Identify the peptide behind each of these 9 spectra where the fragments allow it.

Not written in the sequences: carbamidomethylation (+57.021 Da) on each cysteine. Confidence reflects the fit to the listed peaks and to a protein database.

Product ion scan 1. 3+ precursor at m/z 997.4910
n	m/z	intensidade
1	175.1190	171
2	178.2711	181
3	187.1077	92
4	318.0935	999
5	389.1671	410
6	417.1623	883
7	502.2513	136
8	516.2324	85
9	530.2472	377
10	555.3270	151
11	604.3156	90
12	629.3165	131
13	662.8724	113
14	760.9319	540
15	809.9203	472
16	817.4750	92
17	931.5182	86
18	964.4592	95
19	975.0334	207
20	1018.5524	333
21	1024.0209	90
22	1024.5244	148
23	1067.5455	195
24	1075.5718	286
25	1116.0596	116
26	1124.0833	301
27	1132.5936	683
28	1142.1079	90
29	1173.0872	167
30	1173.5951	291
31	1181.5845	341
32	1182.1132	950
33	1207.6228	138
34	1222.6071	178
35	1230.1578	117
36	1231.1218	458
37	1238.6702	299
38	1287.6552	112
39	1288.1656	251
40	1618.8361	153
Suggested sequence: SDDVIVNNSSNNLPVTNPSGLRES[+79.9663]IIR
Posterior probability: 55%
Also possible: SDDVIVNNSSNNLPVTNPS[+79.9663]GLRESIIR, probability 45%
The doubt is over which residue is modified.
Fragment annotation, assuming the first:
y1: 175.1190
y10: 1207.6228
y10^2: 604.3156
y14: 1618.8361
y14^2: 809.9203
y18^2: 1024.0209
y19^2: 1067.5455
y21^2: 1181.5845
y22^2: 1231.1218
y23^2: 1287.6552
b3: 318.0935
b4: 417.1623
b5: 530.2472
b6: 629.3165
y10-H3PO4^2: 555.3270
y12-H3PO4^2: 662.8724
y14-H3PO4^2: 760.9319
y15-H3PO4^2: 817.4750
y17-H3PO4^2: 931.5182
y18-H3PO4^2: 975.0334
y19-H3PO4^2: 1018.5524
y20-H3PO4^2: 1075.5718
y20-NH3^2: 1116.0596
y21-H3PO4^2: 1132.5936
y22-NH3^2: 1222.6071
y23-H3PO4^2: 1238.6702
a4: 389.1671
a5: 502.2513
y18^2 M+1: 1024.5244
y23^2 M+1: 1288.1656

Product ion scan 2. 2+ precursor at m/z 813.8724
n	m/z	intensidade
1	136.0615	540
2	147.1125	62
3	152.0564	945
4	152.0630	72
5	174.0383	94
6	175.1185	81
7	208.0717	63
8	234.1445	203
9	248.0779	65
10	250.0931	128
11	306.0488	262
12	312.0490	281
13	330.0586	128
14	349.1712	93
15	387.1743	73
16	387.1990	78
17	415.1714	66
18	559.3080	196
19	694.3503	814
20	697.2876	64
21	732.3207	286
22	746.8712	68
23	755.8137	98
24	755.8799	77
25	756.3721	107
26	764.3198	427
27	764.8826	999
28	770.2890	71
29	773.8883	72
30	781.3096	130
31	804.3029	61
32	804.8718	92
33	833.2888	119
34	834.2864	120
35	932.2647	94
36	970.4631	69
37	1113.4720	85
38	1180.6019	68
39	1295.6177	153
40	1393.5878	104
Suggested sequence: none found

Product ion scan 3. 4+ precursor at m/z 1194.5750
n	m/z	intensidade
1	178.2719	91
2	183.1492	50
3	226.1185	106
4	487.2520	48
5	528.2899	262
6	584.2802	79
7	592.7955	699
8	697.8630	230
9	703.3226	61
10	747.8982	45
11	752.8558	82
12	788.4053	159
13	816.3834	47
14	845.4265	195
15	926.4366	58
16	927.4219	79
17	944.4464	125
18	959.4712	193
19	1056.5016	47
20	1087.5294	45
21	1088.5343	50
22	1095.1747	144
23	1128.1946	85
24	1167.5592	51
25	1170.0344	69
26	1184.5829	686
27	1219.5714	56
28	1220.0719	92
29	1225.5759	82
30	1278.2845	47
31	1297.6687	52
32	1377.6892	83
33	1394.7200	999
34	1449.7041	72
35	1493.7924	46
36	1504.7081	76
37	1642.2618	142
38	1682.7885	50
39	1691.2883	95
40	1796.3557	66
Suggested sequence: unknown

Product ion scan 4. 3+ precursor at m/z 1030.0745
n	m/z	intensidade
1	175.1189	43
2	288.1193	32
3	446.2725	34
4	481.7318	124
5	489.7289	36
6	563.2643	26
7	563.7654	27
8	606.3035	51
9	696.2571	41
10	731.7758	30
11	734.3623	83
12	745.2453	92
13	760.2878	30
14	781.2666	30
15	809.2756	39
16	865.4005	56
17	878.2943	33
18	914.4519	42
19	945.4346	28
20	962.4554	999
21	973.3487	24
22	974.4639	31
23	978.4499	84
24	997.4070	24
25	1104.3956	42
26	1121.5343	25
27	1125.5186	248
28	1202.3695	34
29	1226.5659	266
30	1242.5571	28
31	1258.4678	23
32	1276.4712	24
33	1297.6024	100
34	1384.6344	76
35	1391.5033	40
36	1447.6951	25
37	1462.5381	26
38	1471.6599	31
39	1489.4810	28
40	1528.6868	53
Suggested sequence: M[+15.9949]S[+79.9663]DEEHTFETADAGSSATYPMQCSALR
Posterior probability: 55%
Also possible: M[+15.9949]SDEEHT[+79.9663]FETADAGSSATYPMQCSALR, probability 40%
The doubt is over which residue is modified.
Fragment annotation, assuming the first:
y1: 175.1189
y4: 446.2725
y5: 606.3035
y6: 734.3623
y7: 865.4005
y8: 962.4554
y8^2: 481.7318
y9: 1125.5186
y9^2: 563.2643
y10: 1226.5659
y11: 1297.6024
y12: 1384.6344
y13: 1471.6599
y14: 1528.6868
b9: 1202.3695
b12: 1489.4810
b12^2: 745.2453
b14^2: 809.2756
y8-NH3: 945.4346
b9-H3PO4: 1104.3956
b11-H3PO4: 1276.4712
b12-H3PO4: 1391.5033
b12-H3PO4^2: 696.2571
b13-H3PO4: 1462.5381
b13-H3PO4^2: 731.7758
b14-H3PO4^2: 760.2878
b18-H2O^2: 973.3487
prec-H3PO4^3: 997.4070
internal TAD: 288.1193
y9^2 M+1: 563.7654

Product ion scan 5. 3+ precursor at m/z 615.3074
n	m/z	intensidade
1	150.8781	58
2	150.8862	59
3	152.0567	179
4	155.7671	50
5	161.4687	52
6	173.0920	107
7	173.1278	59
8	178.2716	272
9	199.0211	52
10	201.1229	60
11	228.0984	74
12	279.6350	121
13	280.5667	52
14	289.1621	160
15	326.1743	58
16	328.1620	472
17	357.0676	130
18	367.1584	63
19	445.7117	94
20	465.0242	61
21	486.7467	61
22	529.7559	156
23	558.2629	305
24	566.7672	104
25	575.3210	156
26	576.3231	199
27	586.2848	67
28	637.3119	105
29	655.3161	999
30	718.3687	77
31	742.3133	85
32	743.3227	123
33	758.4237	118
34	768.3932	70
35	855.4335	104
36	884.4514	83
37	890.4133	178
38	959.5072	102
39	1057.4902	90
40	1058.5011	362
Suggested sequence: unknown

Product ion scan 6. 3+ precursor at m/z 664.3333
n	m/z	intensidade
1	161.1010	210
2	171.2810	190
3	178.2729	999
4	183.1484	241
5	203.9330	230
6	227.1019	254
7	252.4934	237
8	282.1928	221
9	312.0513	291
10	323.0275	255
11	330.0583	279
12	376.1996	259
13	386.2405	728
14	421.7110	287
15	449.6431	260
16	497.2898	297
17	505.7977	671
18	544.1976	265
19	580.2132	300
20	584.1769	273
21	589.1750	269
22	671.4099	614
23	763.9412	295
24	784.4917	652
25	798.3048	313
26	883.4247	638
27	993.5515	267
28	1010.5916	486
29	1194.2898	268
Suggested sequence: no peptide assigned

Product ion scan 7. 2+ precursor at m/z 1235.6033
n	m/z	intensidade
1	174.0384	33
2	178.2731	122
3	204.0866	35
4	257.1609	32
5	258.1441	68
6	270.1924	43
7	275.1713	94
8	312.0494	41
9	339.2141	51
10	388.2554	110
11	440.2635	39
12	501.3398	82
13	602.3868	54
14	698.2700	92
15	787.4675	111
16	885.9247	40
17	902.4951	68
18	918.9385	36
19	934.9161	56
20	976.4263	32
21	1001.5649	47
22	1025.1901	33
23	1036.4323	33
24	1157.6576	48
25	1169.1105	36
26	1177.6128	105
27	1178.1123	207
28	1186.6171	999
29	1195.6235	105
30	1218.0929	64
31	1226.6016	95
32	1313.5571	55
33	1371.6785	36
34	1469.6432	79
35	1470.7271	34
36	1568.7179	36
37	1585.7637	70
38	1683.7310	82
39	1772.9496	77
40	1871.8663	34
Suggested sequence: RIS[+79.9663]TCPSTASTAGVVDNATLIQK
Posterior probability: 90%
Also possible: RIST[+79.9663]CPSTASTAGVVDNATLIQK, probability 5%
The doubt is over which residue is modified.
Precursor mass error: -0.6 ppm; Matched intensity: 76%; Residues the ladder does not order: R1-I2, S3-C5, P6-A12, G13-V14, N17-A18, Q22-K23
Fragment annotation, assuming the first:
y2: 275.1713
y3: 388.2554
y4: 501.3398
y5: 602.3868
y7: 787.4675
y8: 902.4951
y9: 1001.5649
y11: 1157.6576
y18: 1772.9496
b2: 270.1924
b5: 698.2700
b12: 1313.5571
b14: 1469.6432
b15: 1568.7179
b16: 1683.7310
b18^2: 934.9161
y2-H2O: 257.1609
y2-NH3: 258.1441
b3-H3PO4: 339.2141
b4-H3PO4: 440.2635
b9-H2O: 1036.4323
b14-H3PO4: 1371.6785
b15-H3PO4: 1470.7271
b16-H3PO4: 1585.7637
b18-H3PO4^2: 885.9247
b19-H2O^2: 976.4263
prec-H3PO4^2: 1186.6171
prec-H2O^2: 1226.6016

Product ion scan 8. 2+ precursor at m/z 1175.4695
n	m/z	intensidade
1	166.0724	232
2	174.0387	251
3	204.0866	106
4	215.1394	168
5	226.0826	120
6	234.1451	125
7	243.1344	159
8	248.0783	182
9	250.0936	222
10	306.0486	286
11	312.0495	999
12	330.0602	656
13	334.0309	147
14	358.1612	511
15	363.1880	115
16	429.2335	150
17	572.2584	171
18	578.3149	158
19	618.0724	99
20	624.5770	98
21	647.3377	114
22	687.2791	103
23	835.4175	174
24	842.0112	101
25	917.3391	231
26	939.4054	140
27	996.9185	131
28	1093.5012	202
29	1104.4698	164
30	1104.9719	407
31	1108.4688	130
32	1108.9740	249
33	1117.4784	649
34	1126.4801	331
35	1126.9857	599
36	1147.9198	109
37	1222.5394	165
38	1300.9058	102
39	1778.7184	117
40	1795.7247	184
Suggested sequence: LEDVDDDDIEEESTS[+79.9663]SKESK
Posterior probability: 75%
Also possible: LEDVDDDDIEEES[+79.9663]TSSKESK, probability 10%; LEDVDDDDIEEESTSS[+79.9663]KESK, probability 5%; LEDVDDDDIEEEST[+79.9663]SSKESK, probability 5%
The doubt is over which residue is modified.
Fragment annotation, assuming the first:
y2: 234.1451
y3: 363.1880
y5: 578.3149
b2: 243.1344
b3: 358.1612
b5: 572.2584
b6: 687.2791
b8: 917.3391
y6-H3PO4: 647.3377
y8-H3PO4: 835.4175
y10-H3PO4: 1093.5012
y11-H3PO4: 1222.5394
y16-H3PO4: 1795.7247
a2: 215.1394
prec-H3PO4^2: 1126.4801
prec-H3PO4^2 M+1: 1126.9857

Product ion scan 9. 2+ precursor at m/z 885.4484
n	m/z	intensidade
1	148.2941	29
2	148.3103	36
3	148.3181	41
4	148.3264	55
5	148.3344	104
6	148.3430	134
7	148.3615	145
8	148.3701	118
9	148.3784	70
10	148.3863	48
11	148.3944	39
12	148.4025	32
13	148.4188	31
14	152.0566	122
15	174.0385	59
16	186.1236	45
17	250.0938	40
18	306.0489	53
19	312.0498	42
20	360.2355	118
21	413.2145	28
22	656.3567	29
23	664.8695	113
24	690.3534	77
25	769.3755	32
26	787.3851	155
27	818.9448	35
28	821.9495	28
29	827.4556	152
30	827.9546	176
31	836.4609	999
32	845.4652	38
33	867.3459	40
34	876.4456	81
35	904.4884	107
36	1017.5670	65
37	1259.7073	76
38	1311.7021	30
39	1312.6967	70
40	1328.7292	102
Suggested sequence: not identified

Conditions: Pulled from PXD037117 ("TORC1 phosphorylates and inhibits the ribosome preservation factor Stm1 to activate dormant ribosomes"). Species listed for the study: Saccharomyces cerevisiae and Homo sapiens. Note that the instrument was Orbitrap Fusion Lumos.